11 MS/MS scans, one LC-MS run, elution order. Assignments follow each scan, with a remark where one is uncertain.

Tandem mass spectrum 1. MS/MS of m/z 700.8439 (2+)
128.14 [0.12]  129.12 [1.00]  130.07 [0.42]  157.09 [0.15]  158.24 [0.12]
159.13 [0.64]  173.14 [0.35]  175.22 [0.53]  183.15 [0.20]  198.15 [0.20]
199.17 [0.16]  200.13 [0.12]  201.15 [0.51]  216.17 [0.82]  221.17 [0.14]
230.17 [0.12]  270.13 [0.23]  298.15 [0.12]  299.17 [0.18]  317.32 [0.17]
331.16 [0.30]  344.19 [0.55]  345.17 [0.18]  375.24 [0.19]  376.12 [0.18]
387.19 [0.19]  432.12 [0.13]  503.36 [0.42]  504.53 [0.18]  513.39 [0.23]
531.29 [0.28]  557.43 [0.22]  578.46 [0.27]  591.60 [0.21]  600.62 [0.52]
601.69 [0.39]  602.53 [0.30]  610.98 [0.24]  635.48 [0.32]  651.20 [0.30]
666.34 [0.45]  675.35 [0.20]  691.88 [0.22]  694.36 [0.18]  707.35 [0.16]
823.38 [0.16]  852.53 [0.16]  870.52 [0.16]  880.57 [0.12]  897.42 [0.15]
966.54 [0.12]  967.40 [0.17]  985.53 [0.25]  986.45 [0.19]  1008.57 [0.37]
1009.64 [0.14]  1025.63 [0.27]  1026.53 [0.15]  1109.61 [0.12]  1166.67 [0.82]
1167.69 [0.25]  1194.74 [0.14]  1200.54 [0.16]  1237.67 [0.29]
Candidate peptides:
#1 YDTDVEFRVTR (tentative)
#2 ETGQDPREAEIR (speculative)
Observed mass: 1399.673 Da
Peak assignments for the first candidate:
mz,ion
157.09,y1-H2O
175.22,y1
375.24,y3
513.39,y4-H2O
531.29,y4
691.88,parent-H2O++
852.53,b7-H2O
870.52,b7
1008.57,b8-H2O
1009.64,b8-H2O iso1
1237.67,y10

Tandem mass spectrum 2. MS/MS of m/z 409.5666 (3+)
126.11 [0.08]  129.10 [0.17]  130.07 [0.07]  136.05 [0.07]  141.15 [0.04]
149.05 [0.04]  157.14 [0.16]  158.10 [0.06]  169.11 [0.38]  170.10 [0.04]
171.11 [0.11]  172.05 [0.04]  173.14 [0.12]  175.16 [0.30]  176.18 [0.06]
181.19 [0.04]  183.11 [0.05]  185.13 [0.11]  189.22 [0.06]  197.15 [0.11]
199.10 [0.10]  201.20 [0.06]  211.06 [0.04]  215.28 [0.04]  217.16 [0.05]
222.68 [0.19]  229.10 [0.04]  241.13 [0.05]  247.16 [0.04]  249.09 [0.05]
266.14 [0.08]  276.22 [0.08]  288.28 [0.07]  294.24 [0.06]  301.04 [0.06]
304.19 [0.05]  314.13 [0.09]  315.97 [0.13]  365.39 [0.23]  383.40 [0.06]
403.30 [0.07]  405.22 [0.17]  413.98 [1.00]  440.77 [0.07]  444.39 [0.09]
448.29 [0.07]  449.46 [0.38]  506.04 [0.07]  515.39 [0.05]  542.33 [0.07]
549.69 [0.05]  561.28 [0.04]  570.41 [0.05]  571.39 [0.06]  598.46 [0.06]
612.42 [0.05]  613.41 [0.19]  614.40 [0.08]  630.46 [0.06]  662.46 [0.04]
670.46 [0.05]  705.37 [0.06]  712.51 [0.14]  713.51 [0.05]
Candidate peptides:
#1 ESLAPVADRIR (firm)
Chemical formula: C52H91N17O17
Protein match: dTDP-glucose 4,6-dehydratase (rmlB, A0QSK6)
Observed mass: 1225.678 Da
Peak assignments:
mz,ion
157.14,y1-H2O
175.16,y1
199.10,b2-H2O
217.16,b2
222.68,y3++
288.28,y2
315.97,y5++
365.39,y6++
413.98,y7++
444.39,y3
449.46,y8++
613.41,y5-NH3
614.40,y5-NH3 iso1
630.46,y5
712.51,y6-NH3
713.51,y6-NH3 iso1

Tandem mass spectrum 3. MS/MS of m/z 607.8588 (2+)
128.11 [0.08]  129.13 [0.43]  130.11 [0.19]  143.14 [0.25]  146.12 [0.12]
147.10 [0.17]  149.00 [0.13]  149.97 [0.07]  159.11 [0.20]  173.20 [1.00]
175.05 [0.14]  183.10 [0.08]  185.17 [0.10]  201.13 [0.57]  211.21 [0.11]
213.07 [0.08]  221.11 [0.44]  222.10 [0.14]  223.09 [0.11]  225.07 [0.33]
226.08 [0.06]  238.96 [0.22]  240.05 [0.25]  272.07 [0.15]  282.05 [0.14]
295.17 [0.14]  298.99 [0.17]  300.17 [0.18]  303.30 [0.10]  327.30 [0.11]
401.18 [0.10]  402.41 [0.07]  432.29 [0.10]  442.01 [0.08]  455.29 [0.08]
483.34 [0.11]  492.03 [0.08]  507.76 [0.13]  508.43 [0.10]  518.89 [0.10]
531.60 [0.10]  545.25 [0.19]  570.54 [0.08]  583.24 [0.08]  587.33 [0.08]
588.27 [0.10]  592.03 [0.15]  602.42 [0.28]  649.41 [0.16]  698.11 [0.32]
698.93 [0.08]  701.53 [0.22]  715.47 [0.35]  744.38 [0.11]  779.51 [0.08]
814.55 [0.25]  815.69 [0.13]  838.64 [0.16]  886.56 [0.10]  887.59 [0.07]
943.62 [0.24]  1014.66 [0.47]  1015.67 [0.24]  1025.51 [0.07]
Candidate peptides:
#1 TVAEVLAVERK (firm)
Chemical formula: C53H95N15O17
Protein match: NUDIX hydrolase (MSMEI_1017, I7FIX8)
Observed mass: 1213.703 Da
Peak assignments:
mz,ion
129.13,y1-H2O
147.10,y1
173.20,a2
183.10,b2-H2O
201.13,b2
272.07,b3
303.30,y2
401.18,b4
432.29,y3
602.42,y5
715.47,y6
814.55,y7
815.69,y7 iso1
943.62,y8
1014.66,y9
1015.67,y9 iso1

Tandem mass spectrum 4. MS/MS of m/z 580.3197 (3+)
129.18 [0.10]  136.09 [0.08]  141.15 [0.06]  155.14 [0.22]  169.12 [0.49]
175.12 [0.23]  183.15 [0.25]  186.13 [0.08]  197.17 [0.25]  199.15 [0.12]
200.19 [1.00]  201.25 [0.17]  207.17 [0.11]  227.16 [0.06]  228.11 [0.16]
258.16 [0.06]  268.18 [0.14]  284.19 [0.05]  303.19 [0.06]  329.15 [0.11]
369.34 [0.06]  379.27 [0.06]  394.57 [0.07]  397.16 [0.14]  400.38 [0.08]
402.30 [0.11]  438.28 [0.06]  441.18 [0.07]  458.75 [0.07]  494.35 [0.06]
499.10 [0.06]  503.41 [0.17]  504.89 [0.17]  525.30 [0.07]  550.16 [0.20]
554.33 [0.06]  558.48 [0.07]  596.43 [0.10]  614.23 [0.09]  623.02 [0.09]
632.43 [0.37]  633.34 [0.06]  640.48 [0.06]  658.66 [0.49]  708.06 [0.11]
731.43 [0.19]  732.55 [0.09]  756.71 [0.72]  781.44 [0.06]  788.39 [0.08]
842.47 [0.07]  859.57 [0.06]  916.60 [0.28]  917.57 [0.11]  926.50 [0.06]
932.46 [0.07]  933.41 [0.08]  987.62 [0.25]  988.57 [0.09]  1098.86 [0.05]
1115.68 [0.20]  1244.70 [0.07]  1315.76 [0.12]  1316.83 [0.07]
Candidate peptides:
#1 NLPVAEQAGQVETVKR (firm)
Chemical formula: C74H127N23O25
Protein match: Inosine-5'-monophosphate dehydrogenase (guaB, I7G4D6)
Observed mass: 1737.937 Da
Peak assignments:
mz,ion
175.12,y1
200.19,a2
228.11,b2
303.19,y2
402.30,y3
458.75,y8++
494.35,y9++
503.41,y4
504.89,b10++ or y14+++
554.33,b11++
558.48,y10++
596.43,a6
623.02,y11++
632.43,y5
633.34,y5 iso1
658.66,y12++
708.06,y13++
731.43,y6
732.55,y6 iso1
756.71,y14++
842.47,y7-NH3
859.57,y7
916.60,y8
917.57,y8 iso1
987.62,y9
988.57,y9 iso1
1115.68,y10
1244.70,y11
1315.76,y12
1316.83,y12 iso1

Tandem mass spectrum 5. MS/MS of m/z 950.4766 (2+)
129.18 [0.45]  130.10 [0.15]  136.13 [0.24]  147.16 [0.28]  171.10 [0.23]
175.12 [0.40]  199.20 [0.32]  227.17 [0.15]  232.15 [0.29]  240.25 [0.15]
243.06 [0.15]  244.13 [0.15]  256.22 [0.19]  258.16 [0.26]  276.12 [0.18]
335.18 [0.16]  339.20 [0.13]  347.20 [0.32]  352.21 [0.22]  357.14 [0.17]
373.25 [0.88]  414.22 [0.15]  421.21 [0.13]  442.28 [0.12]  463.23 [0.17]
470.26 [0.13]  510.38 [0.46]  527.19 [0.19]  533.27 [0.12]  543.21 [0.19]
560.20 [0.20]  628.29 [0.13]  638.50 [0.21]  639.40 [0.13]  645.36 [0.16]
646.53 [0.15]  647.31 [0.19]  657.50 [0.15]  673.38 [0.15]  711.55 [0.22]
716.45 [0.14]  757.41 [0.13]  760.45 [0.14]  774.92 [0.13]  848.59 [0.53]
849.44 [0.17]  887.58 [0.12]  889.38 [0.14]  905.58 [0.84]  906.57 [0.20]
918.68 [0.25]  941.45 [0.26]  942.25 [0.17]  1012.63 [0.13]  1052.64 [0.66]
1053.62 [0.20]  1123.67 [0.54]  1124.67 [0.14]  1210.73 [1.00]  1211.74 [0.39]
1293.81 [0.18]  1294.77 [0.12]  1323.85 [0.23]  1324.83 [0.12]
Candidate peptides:
#1 YGNQNLSAFGPLQHPTR (firm)
Chemical formula: C84H126N26O25
Observed mass: 1898.939 Da
Peak assignments:
mz,ion
175.12,y1
276.12,y2
335.18,b3
373.25,y3
463.23,b4
510.38,y4
560.20,b5-NH3
638.50,y5
673.38,b6-NH3
760.45,b7-NH3
848.59,y7
849.44,y7 iso1
887.58,y8-H2O
905.58,y8
906.57,y8 iso1
941.45,parent-H2O++
1052.64,y9
1053.62,y9 iso1
1123.67,y10
1124.67,y10 iso1
1210.73,y11
1211.74,y11 iso1
1323.85,y12
1324.83,y12 iso1

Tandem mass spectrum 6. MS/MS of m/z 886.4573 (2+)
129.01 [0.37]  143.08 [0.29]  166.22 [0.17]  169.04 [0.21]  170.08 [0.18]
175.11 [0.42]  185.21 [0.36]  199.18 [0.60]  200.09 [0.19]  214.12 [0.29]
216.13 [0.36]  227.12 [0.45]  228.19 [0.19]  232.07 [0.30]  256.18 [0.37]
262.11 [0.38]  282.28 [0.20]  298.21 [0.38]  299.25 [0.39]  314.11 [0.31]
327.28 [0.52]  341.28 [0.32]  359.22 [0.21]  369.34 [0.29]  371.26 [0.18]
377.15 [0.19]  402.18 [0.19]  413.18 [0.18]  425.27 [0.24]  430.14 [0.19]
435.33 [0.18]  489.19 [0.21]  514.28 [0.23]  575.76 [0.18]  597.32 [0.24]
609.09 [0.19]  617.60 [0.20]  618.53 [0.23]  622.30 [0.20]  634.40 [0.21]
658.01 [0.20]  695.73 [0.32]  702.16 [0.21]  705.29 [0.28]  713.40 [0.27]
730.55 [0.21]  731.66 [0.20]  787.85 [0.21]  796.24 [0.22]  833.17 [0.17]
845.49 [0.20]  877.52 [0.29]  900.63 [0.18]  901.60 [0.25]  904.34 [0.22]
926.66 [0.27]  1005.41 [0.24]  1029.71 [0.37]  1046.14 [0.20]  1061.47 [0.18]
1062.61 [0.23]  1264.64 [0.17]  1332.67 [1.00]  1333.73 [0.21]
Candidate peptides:
#1 LLAAAPTETAEEADRIT (firm)
Chemical formula: C75H126N20O29
Observed mass: 1770.900 Da
Peak assignments:
mz,ion
199.18,a2
227.12,b2
298.21,b3
341.28,a4
369.34,b4
371.26,y3-H2O
618.53,y11++
877.52,parent-H2O++
904.34,y8
1005.41,y9
1332.67,y12
1333.73,y12 iso1

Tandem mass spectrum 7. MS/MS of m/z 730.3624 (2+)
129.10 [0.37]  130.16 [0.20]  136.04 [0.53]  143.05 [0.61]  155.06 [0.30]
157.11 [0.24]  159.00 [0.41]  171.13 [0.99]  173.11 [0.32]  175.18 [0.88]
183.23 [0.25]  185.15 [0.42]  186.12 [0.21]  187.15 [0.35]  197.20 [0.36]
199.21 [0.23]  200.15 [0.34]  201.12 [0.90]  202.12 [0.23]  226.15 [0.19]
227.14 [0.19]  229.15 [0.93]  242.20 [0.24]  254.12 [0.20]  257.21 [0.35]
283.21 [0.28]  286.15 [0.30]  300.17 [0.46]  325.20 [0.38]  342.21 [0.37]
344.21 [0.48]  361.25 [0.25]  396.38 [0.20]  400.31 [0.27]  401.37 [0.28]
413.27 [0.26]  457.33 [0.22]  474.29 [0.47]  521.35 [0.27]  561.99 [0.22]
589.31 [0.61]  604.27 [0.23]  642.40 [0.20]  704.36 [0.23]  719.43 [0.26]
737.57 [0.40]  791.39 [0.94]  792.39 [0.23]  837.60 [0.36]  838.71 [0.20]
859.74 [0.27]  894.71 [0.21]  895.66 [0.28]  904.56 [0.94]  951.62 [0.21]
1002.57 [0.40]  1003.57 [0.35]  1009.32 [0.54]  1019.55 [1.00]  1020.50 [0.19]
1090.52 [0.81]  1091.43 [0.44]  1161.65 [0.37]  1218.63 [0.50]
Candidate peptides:
#1 LGAGAADLSDDLWR (firm)
Chemical formula: C63H98N18O22
Observed mass: 1458.710 Da
Peak assignments:
mz,ion
143.05,a2
157.11,y1-H2O
159.00,imm W
171.13,b2
175.18,y1
242.20,b3
342.21,a5
361.25,y2
413.27,a6
457.33,y3-NH3
474.29,y3
589.31,y4
704.36,y5
791.39,y6
792.39,y6 iso1
904.56,y7
1019.55,y8
1020.50,y8 iso1
1090.52,y9
1091.43,y9 iso1
1161.65,y10
1218.63,y11

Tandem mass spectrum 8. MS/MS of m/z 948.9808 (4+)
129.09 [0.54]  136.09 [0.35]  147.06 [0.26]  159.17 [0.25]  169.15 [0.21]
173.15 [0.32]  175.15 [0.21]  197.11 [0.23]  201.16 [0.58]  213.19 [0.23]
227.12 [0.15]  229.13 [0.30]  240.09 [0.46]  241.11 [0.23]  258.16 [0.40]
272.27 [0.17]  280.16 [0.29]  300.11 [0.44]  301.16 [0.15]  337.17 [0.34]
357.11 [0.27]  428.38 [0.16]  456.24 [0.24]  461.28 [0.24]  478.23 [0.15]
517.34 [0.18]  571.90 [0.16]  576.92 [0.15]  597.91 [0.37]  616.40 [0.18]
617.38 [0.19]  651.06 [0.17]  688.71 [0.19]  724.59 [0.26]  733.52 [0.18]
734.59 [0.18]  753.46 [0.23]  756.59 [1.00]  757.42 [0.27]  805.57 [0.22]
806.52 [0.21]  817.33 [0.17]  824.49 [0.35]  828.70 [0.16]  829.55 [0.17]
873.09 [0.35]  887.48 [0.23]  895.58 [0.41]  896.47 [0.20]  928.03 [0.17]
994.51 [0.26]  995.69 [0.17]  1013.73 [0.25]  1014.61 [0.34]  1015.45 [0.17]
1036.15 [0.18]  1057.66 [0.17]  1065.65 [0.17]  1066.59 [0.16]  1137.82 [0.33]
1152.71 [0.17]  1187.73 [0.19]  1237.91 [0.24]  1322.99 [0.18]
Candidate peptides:
#1 EQPMAGVSGATVADHVTAPVTYVPDFSAVAAHVASIAR (good)
Chemical formula: C167H262N46O53S
Protein match: UDP-N-acetylmuramate--L-alanine ligase (murC, A0R015)
Observed mass: 3791.894 Da
Peak assignments:
mz,ion
136.09,imm Y
175.15,y1
229.13,y2-NH3
240.09,b2-H2O
258.16,b2
337.17,b3-H2O
428.38,y4-H2O
517.34,y5
576.92,y12++
616.40,y6
753.46,y7
756.59,y15++
824.49,y8
887.48,y17++
895.58,y9
896.47,y9 iso1
994.51,y10
995.69,y10 iso1
1036.15,y20++
1065.65,y11
1152.71,y12

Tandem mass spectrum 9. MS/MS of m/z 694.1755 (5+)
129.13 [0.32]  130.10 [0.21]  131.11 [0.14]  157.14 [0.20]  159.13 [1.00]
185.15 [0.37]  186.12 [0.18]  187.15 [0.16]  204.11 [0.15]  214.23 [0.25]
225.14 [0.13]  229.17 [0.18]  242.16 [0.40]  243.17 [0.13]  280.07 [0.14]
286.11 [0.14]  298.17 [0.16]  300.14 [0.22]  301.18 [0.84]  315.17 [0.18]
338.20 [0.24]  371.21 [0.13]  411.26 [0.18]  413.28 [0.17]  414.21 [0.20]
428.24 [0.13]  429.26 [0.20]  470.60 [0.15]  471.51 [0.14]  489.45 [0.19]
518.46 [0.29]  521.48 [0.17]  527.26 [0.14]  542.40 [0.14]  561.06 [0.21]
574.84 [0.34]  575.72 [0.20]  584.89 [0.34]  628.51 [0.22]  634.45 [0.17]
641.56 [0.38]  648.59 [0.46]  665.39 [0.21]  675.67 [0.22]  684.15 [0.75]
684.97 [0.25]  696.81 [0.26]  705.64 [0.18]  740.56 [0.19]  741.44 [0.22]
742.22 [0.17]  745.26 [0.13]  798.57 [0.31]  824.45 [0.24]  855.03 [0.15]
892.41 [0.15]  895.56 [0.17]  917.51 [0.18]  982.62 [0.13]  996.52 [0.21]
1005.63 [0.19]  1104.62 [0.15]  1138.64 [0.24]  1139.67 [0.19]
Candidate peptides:
#1 ASTADFKNGLVLQIDGQLWQIVEFQHVKPGK (good)
Chemical formula: C159H248N42O45
Protein match: Elongation factor P (efp, A0QWR4)
Observed mass: 3465.841 Da
Peak assignments:
mz,ion
129.13,y1-H2O
159.13,imm W
204.11,y2
242.16,b3-H2O
301.18,y3
411.26,y4-H2O
428.24,b5-H2O
429.26,y4
584.89,y10++
641.56,y11++
665.39,y6
705.64,y12++
798.57,y13++
855.03,y14++
892.41,b9
1104.62,b11

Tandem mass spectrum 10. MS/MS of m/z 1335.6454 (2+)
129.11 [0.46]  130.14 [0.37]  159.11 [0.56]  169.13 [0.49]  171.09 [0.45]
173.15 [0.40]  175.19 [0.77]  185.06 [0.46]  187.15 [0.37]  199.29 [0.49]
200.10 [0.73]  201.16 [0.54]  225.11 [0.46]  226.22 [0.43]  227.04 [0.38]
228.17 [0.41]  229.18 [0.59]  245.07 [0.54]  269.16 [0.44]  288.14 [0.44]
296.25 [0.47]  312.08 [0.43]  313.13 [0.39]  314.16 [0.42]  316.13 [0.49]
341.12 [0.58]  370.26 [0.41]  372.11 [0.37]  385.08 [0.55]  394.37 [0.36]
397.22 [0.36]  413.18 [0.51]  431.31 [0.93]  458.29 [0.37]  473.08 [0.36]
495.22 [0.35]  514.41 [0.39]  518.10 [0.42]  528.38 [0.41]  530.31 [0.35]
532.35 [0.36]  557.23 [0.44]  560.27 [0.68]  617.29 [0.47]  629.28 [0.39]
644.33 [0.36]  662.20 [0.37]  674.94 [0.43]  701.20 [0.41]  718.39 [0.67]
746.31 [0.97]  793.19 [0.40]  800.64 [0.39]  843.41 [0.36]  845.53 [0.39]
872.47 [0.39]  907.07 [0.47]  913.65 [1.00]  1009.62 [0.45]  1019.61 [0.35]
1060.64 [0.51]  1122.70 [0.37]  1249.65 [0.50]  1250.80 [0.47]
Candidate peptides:
#1 VESDEWVPQESDFLHEGWLVLR (firm)
Chemical formula: C122H176N30O38
Protein match: Tyrosine--tRNA ligase (tyrS, A0QYR4)
Observed mass: 2669.276 Da
Peak assignments:
mz,ion
159.11,imm W
175.19,y1
229.18,b2
288.14,a3 or y2
316.13,b3
413.18,b4-H2O
431.31,b4
560.27,b5
746.31,b6
845.53,b7
872.47,y7
913.65,y15++
1009.62,y8
1122.70,y9

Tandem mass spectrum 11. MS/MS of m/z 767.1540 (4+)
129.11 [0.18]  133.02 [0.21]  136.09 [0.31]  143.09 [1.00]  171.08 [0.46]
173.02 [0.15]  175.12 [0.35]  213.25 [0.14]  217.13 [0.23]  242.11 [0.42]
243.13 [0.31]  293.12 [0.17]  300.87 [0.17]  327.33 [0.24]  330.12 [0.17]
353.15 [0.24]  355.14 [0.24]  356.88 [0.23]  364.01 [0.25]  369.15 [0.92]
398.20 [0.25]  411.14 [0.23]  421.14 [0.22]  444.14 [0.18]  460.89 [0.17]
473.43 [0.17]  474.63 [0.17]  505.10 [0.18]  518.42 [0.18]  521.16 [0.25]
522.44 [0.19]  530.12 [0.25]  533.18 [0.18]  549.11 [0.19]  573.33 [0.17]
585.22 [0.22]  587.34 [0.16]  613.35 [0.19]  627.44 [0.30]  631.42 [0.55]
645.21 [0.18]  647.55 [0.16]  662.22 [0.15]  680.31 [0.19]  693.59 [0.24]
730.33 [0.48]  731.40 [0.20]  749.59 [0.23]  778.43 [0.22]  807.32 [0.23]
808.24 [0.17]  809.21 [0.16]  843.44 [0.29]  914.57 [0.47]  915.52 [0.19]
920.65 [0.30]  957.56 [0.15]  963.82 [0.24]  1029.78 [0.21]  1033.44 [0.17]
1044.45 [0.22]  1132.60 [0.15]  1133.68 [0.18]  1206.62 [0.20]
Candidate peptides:
#1 AVAALAVEHDLLVITDEVYEALVFDGHR (good)
Chemical formula: C139H217N35O43
Protein match: PLP-dependent aminotransferases (MSMEG_5725, A0R470)
Observed mass: 3064.587 Da
Peak assignments:
mz,ion
136.09,imm Y
143.09,a2
171.08,b2
175.12,y1
242.11,b3
369.15,y3
522.44,y9++
631.42,y5
730.33,y6
731.40,y6 iso1
843.44,y7
914.57,y8
915.52,y8 iso1
1206.62,y10

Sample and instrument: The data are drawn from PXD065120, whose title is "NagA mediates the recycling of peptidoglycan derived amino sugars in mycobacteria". This one is from Mycolicibacterium smegmatis. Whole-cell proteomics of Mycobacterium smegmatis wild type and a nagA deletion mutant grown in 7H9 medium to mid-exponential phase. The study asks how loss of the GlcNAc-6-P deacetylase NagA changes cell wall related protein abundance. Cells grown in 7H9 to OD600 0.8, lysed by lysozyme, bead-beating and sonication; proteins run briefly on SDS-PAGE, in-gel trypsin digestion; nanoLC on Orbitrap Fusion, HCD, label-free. Conditions of this sample: material: whole cells; medium: Middlebrook 7H9; time: mid-exponential phase (OD600 0.8); genotype: wild type. Digest: trypsin. Acquisition was done on Orbitrap Fusion. Low-resolution MS/MS; allow 0.5 m/z on fragment masses.